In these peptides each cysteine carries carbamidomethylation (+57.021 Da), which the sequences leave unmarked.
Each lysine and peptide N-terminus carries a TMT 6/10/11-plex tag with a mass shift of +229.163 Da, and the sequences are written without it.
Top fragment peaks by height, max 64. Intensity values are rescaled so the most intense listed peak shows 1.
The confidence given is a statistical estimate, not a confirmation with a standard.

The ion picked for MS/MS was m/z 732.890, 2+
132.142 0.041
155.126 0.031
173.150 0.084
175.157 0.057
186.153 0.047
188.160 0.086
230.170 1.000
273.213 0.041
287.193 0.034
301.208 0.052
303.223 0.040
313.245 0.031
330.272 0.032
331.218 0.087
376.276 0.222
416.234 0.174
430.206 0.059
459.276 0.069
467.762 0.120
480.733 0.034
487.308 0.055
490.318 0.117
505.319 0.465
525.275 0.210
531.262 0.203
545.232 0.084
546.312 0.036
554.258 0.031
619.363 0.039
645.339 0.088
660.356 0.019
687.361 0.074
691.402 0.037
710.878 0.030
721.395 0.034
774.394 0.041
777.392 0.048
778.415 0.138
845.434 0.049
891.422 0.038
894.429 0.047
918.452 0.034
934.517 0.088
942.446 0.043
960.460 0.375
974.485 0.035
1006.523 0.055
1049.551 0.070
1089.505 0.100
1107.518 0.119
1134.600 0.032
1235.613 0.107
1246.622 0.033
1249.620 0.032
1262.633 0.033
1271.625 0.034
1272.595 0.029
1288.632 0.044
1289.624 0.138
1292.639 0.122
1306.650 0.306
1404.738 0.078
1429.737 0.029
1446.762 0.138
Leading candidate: ADDRGTDEK
Confidence: high, 99%
PTMs: only the fixed ones
Elemental formula: C54[13C]8H103N15[15N]2O23
Calculated mass: 1463.7622 Da
Share of listed intensity explained: 57%
Bond coverage: 8 of 8
Protein: Cyclin-T1 (CCNT1, O60563)
Taxon: Homo sapiens
Precursor neutral mass: 1463.765 Da
Order taken from the database: none
Ion assignments:
230.170	whole tag
273.213	a1
301.208	b1
376.276	y1
416.234	b2
430.206	int(DRGT)
467.762	y6(2+)
480.733	b7(2+)
487.308	y2-H2O
505.319	y2
525.275	y7(2+)
531.262	b3
687.361	b4
721.395	y4
778.415	y5
845.434	b6
934.517	y6
942.446	b7-H2O
960.460	b7
1049.551	y7
1089.505	b8

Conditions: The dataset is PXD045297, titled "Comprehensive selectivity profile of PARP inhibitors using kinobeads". Biological source: Homo sapiens. Conditions of this sample: material: lysate mix of HEK293, K-562, HepG2 cells and placenta; method: kinobeads pull-down, TMT labelled. The digestion used trypsin.